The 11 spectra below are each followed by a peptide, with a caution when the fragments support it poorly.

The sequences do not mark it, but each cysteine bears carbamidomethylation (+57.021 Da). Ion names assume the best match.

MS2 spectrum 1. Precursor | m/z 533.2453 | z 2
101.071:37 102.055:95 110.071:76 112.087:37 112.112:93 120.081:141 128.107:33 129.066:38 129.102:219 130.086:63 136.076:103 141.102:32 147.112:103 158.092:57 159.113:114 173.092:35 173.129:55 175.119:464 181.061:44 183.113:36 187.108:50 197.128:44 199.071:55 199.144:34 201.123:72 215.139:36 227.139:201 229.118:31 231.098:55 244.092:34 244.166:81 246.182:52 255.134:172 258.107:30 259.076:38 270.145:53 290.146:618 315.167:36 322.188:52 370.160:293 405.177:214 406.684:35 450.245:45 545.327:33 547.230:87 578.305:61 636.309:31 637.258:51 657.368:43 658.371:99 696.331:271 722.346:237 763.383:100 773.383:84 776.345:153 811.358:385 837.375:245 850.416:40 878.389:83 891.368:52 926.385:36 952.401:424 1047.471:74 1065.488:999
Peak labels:
mz,ion
1065.488,p
290.146,y2
175.119,y1
811.358,y6
370.160,b3
696.331,y5
405.177,y3
227.139,a2
255.134,b2
776.345,b6
136.076,immonium Y
112.112,a1
158.092,y1-NH3
891.368,b7
112.087,immonium R-NH3
926.385,y7
Potential peptides:
#1 [+26.0157]-LDDYKDDR (highly likely)
Precursor error: -1.3 ppm; Backbone bonds with an ion: 6 of 7

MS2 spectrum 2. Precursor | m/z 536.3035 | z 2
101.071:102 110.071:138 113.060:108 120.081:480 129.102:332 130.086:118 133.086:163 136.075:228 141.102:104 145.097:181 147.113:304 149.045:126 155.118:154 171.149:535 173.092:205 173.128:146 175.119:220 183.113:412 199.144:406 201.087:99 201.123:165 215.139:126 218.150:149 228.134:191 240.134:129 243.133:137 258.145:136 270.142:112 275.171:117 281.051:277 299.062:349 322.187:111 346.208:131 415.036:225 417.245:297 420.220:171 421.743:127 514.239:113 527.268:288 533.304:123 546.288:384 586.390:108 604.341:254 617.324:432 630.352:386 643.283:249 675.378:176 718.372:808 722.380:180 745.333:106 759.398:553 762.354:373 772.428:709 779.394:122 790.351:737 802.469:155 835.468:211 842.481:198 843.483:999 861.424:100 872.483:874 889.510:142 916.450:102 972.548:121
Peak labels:
mz,ion
872.483,y9-NH3
183.113,b2
129.102,y1-H2O
147.113,y1
201.123,y2-NH3
802.469,y8
155.118,a2
218.150,y2
889.510,y9
130.086,y1-NH3
270.142,b3
586.390,y6
Potential peptides:
#1 [+26.0157]-VGSSEAALLAK (more likely than not)

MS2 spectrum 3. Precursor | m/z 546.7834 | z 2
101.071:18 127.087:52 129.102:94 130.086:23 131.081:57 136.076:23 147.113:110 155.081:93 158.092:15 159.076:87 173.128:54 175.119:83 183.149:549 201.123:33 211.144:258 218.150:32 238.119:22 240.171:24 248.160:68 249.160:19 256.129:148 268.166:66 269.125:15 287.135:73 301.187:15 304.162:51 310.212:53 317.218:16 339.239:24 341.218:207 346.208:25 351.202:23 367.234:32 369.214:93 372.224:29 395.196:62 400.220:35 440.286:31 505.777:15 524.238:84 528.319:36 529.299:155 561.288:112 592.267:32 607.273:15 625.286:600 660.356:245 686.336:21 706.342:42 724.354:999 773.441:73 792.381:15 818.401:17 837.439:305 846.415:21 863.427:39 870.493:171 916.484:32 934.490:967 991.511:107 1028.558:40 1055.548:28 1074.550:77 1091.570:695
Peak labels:
mz,ion
724.354,y6
934.490,y8
625.286,y5
183.149,int(PI-CO)
837.439,y7
211.144,int(PI)
660.356,y6-CH4SO
341.218,a4
870.493,y8-CH4SO
256.129,b3
561.288,y5-CH4SO
147.113,y1
991.511,y9
129.102,y1-H2O
369.214,b4
155.081,int(GP)
159.076,b2
524.238,y4
773.441,y7-CH4SO
248.160,y2
268.166,int(GPI)
395.196,y3
131.081,a2
173.128,int(VT-CO)
310.212,int(PIV)
127.087,int(GP-CO)
706.342,y6-H2O
201.123,int(VT)
916.484,y8-H2O
367.234,int(GPIV)
130.086,y1-NH3
351.202,b4-H2O
238.119,b3-H2O
607.273,y5-H2O
Potential peptides:
#1 TGPIVTQ[+0.9840]M[+15.9949]TK (almost certain)
Precursor error: -0.9 ppm; Backbone bonds with an ion: 9 of 9

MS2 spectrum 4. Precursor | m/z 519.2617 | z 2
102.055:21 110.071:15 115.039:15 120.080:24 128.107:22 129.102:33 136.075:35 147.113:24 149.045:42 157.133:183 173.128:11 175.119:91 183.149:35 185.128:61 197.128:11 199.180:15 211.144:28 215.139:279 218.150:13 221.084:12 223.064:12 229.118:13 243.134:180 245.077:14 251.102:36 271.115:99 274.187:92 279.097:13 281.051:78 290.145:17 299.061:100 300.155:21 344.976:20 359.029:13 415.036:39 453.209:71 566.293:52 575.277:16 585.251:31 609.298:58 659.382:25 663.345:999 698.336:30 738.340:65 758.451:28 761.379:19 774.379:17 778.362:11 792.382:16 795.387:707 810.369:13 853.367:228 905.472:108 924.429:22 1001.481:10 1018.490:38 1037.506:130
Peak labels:
mz,ion
175.119,y1
120.080,immonium F
761.379,y7
290.145,y2
575.277,y5
Potential peptides:
#1 QFSVTSPDR as its M+1 isotope (less likely)
#2 LEEDYGLAK (less likely)

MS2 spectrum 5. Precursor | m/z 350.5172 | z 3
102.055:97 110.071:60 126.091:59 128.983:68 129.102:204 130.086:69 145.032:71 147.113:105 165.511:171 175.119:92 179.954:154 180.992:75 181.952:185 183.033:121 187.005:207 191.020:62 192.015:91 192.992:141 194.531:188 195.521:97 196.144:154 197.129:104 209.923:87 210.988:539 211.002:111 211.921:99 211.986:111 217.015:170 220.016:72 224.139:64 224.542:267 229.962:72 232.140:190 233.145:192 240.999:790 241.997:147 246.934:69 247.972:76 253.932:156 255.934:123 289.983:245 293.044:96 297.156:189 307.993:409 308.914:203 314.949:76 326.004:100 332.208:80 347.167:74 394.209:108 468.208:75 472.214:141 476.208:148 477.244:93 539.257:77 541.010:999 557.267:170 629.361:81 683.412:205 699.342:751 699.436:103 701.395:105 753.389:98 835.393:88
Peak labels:
mz,ion
129.102,y1-H2O
297.156,b3
557.267,y5
394.209,b4
147.113,y1
753.389,y7
102.055,immonium E
539.257,y5-H2O
130.086,y1-NH3
110.071,immonium H
Potential peptides:
#1 PAQPVEGHSK (about even)

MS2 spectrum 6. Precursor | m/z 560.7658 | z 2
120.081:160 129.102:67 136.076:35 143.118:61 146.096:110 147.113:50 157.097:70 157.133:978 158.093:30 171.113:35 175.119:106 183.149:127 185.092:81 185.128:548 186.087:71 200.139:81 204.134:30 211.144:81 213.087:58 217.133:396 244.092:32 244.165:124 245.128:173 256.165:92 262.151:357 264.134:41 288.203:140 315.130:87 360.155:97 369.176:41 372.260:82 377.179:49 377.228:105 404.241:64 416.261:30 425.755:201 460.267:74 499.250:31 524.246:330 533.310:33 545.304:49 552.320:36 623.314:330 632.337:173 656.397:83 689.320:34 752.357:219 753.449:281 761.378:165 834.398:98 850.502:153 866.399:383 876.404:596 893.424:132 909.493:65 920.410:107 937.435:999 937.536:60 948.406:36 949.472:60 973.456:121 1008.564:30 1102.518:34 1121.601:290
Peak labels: no ion series assigned
Potential peptides: no reliable match

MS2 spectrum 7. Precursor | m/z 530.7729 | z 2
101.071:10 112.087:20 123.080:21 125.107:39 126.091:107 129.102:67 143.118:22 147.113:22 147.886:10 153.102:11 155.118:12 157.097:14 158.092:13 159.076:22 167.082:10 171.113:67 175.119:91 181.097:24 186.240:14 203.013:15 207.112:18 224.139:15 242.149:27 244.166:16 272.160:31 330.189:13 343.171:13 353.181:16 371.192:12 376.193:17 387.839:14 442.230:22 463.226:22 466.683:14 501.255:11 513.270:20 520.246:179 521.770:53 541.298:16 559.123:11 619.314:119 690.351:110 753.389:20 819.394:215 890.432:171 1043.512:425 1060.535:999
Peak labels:
mz,ion
1060.535,p
819.394,y9
520.246,y6
890.432,y10
619.314,y7
690.351,y8
175.119,y1
171.113,b1
521.770,p-H2O^2
242.149,b2
143.118,a1
442.230,b4
463.226,y5
112.087,immonium R-NH3
376.193,y4
541.298,b5
353.181,b3-H2O
224.139,b2-H2O
158.092,y1-NH3
371.192,b3
Potential peptides:
#1 [+42.0106]-KAEAVGSGSGR (highly likely)
Precursor error: +0.3 ppm; Backbone bonds with an ion: 8 of 10

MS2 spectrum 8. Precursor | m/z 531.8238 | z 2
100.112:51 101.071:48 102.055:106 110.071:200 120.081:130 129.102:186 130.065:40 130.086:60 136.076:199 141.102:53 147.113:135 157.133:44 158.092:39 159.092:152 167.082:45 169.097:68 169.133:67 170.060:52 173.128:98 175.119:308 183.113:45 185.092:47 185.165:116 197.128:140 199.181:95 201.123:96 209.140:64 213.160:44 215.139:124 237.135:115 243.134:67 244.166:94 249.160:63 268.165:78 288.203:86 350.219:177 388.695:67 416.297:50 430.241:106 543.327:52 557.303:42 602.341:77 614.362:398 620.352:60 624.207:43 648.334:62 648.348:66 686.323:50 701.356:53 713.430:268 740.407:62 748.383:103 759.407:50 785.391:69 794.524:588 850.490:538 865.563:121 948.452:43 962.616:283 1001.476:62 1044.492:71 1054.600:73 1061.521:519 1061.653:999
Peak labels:
mz,ion
850.490,y8
614.362,y6
175.119,y1
713.430,y7
110.071,immonium H
350.219,b3
185.165,a2
430.241,y4
543.327,y5
213.160,b2
158.092,y1-NH3
Potential peptides:
#1 LVHVAIPASR (almost certain)
Precursor error: -1.4 ppm; Backbone bonds with an ion: 6 of 9

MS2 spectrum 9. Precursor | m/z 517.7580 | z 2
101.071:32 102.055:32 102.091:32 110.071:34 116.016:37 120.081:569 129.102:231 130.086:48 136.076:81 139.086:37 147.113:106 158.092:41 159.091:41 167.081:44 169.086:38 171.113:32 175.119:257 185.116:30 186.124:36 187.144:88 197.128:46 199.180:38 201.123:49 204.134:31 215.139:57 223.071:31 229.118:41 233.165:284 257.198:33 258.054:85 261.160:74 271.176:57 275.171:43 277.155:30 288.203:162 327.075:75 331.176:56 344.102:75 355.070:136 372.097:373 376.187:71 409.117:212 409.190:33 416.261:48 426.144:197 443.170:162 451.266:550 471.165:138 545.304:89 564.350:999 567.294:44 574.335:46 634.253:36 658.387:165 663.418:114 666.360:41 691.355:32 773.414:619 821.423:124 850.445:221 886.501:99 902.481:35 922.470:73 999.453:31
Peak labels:
mz,ion
564.350,y4
451.266,y3
372.097,b3
175.119,y1
288.203,y2
443.170,a4
471.165,b4
355.070,b3-NH3
663.418,y5
258.054,b2
136.076,immonium Y
344.102,a3
271.176,y2-NH3
158.092,y1-NH3
Potential peptides:
#1 CN[-17.0265]NVLYLR (about even)
#2 CNN[-17.0265]VLYLR (less likely)

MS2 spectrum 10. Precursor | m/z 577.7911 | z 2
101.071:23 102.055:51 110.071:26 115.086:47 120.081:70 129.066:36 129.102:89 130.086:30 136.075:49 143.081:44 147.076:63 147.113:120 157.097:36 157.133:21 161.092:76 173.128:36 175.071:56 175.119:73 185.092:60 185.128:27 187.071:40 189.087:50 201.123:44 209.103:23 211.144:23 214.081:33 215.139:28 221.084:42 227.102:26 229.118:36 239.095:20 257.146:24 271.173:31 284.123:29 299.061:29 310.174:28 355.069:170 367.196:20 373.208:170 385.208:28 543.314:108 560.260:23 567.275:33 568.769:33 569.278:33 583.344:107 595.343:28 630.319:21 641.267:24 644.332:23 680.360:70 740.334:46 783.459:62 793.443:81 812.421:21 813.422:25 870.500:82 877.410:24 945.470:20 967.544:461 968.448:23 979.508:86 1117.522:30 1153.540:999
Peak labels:
mz,ion
147.113,y1
129.102,y1-H2O
979.508,y8
793.443,y6
680.360,y5
147.076,a2
175.071,b2
102.055,immonium E
136.075,immonium Y
567.275,y4
214.081,b3-H2O
130.086,y1-NH3
310.174,y2
101.071,immonium Q
Potential peptides:
#1 SSGELLQEYK as its M+1 isotope (almost certain)
Backbone bonds with an ion: 6 of 9

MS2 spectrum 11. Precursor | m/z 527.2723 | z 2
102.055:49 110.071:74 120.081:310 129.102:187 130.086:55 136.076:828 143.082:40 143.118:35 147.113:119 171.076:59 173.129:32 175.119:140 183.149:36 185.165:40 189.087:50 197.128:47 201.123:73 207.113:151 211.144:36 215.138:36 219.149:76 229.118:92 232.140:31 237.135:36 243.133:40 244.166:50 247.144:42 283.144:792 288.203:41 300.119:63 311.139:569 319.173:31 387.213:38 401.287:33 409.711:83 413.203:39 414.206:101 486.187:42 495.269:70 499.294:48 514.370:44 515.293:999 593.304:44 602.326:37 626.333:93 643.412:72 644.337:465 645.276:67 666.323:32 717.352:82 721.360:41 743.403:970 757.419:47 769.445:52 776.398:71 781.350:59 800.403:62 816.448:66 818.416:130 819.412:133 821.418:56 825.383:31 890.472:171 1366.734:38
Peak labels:
mz,ion
515.293,y5
743.403,y7
136.076,immonium Y
283.144,a2
311.139,b2
644.337,y6
120.081,immonium F
890.472,y8
175.119,y1
229.118,int(VE)
219.149,int(FV-CO)
201.123,int(VE-CO)
102.055,immonium E
197.128,int(PV)
247.144,int(FV)
413.203,int(EPVS)
319.173,y3
232.140,y2
Potential peptides:
#1 YFVEPVSGR (more likely than not)

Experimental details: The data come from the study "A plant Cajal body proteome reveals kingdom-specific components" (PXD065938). The sample originates from Nicotiana benthamiana. Proteolytic enzyme: trypsin. Where isotope peaks gave a fragment's charge, it was converted to its singly charged m/z.